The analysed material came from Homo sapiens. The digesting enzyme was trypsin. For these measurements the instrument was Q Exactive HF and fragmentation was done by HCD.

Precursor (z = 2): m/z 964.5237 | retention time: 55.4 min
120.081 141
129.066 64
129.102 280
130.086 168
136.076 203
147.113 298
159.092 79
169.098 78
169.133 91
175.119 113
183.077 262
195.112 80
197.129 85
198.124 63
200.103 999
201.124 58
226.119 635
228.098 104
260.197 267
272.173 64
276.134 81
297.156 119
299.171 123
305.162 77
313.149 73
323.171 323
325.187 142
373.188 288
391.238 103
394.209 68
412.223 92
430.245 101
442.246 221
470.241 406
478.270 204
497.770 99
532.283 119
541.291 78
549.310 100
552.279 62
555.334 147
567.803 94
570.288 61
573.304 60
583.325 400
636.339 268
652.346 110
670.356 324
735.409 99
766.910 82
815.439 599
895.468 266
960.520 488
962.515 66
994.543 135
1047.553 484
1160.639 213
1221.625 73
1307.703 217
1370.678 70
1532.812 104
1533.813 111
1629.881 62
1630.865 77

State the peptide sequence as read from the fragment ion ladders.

For precursor m/z 964.5237 and charge 2+: neutral mass 1927.033 Da.

y series, C-terminal end first, starting from the mass of water plus a proton (19.018):
y1 147.113: +128.095 = K
y2 260.197: +113.084 = L/I
y3 391.238: +131.041 = M
y4 478.270: +87.032 = S
y5 549.310: +71.040 = A
y6 636.339: +87.029 = S
y7 735.409: +99.070 = V
y9 960.520: +225.111 = a gap that fits P + Q (order open)
y10 1047.553: +87.033 = S
y11 1160.639: +113.086 = L/I
y12 1307.703: +147.064 = F
y14 1532.812: +225.109 = a gap that fits P + Q (order open)
y15 1629.881: +97.069 = P
From: last y ion; to: whole peptide (MH+); difference: 298.16 = an unread stretch

b series from the N-terminal end, starting value H+ (1.007):
b2 200.103: +199.096 = a gap that fits A + Q (order open)
b3 299.171: +99.068 = V

So far the sequence reads [199.096]VP[225.109]FLS[225.111]VSASMLK, with masses in place of the unread parts. I and L are not distinguished.

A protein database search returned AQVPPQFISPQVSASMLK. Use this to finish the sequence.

199.096 Da is AQ, whose residues add up to 199.096.
225.109 Da is PQ, whose residues add up to 225.111.
225.111 Da is PQ, whose residues add up to 225.111.
The whole peptide comes to 1927.024 Da, against 1927.033 measured.

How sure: 99%
Interpreted peaks: y1 at 147.113; y2 at 260.197; y3 at 391.238; y4 at 478.270; y5 at 549.310; y6 at 636.339; y7 at 735.409; y9 at 960.520; y10 at 1047.553; y11 at 1160.639; y12 at 1307.703; y14 at 1532.812; y14(2+) at 766.910; y15 at 1629.881; y15(2+) at 815.439; b2 at 200.103; b3 at 299.171; y1-H2O at 129.102; y1-NH3 at 130.086; y5-NH3 at 532.283; b2-NH3 at 183.077; internal-VP-CO at 169.133; internal-PP at 195.112; internal-VP at 197.129; internal-PQ-CO at 198.124; internal-IS at 201.124; internal-PQ at 226.119; internal-QF at 276.134; internal-SPQ at 313.149; internal-PPQ at 323.171; internal-QVP at 325.187; internal-PQF at 373.188; internal-SPQV at 412.223; internal-PPQF at 470.241; internal-PQVSAS at 570.288; internal-PQFIS at 573.304; internal-PPQFI at 583.325; internal-PPQFIS at 670.356; F immonium at 120.081; y14 isotope at 1533.813